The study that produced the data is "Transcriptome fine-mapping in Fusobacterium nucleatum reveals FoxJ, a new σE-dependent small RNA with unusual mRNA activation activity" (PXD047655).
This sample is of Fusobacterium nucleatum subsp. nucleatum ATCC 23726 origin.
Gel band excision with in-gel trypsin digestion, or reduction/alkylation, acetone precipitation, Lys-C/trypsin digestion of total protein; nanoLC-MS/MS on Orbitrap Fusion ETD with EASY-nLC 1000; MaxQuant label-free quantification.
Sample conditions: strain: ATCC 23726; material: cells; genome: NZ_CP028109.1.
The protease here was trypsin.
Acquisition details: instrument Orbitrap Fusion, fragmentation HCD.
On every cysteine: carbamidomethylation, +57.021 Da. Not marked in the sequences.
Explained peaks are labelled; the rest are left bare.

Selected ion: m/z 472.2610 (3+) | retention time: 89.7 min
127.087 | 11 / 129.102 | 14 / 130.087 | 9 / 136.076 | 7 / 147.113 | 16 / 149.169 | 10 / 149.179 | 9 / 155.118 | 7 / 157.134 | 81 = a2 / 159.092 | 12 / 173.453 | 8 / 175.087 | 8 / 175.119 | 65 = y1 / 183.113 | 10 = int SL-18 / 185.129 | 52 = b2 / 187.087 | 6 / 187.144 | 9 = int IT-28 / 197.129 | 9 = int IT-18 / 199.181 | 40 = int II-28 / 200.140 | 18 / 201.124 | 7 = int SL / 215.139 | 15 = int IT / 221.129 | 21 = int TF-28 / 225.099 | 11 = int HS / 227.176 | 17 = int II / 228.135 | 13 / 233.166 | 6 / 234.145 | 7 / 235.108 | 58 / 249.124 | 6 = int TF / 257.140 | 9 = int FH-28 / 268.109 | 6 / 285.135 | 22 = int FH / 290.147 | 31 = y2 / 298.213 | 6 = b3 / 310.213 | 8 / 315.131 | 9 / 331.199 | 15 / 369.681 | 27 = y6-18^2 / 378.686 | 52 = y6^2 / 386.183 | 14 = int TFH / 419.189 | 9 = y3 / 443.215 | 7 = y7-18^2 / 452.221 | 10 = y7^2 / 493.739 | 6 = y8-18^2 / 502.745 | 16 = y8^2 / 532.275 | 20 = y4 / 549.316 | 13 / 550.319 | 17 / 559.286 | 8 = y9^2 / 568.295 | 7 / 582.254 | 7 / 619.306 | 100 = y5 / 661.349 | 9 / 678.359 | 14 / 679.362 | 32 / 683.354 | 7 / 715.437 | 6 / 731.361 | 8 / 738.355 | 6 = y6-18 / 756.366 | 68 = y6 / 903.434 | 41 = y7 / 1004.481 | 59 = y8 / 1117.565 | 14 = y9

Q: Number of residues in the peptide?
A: 12 residues.

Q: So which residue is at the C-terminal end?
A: Arginine, written R.

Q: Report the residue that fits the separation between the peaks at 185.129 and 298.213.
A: Observed difference: 113.084. Matching residue: leucine or isoleucine (L/I). Residue mass: 113.084.

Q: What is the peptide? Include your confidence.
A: {"LAIITFHSLEDR": 0.99}

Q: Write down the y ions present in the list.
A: y1, y2, y3, y4, y5, y6, y7, y8 and y9.

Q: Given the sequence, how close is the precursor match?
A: Error in ppm: -0.3 (calculated m/z 472.2611).

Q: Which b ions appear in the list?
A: b2 and b3.